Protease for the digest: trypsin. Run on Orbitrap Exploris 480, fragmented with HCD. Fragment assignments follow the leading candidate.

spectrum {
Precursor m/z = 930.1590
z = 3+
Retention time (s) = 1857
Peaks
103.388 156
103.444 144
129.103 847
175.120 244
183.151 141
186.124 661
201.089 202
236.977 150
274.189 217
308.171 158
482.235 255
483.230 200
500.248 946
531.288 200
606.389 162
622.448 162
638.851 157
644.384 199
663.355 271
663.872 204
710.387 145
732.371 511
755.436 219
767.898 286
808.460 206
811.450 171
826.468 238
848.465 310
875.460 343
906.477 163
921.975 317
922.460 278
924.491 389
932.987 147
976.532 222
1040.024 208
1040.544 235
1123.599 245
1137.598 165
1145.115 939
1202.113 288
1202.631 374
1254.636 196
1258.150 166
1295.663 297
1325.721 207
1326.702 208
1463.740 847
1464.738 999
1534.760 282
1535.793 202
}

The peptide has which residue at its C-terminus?
That is arginine (R).

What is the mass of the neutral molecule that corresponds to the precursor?
First m/z − 1.00728, then × 3: 2787.455 Da.

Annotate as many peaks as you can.
| m/z | ion |
|---|---|
| 175.120 | y1 |
| 274.189 | y2 |
| 531.288 | y5 |
| 644.384 | y6 |
| 848.465 | y8 |
| 976.532 | y9 |
| 1123.599 | y10 |
| 1295.663 | y12 |
| 1463.740 | y14 |
| 732.371 | y14(2+) |
| 1534.760 | y15 |
| 767.898 | y15(2+) |
| 875.460 | y17(2+) |
| 932.987 | y18(2+) |
| 1040.024 | y20(2+) |
| 1145.115 | y22(2+) |
| 1202.113 | y23(2+) |
| 906.477 | y26(3+) |
| 201.089 | b2 |
| 500.248 | b5 |
| 710.387 | b7 |
| 811.450 | b8 |
| 1325.721 | b13 |
| 663.355 | b13(2+) |
| 1258.150 | b25(2+) |
| 482.235 | b5-18 |
| 483.230 | b5-17 |
| 924.491 | parent-17(3+) |
| 186.124 | internal-GK |
| 1464.738 | y14+i |

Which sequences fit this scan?
AEGKNPLTIDSKAPAGDFQGFLAGEVR, 0.90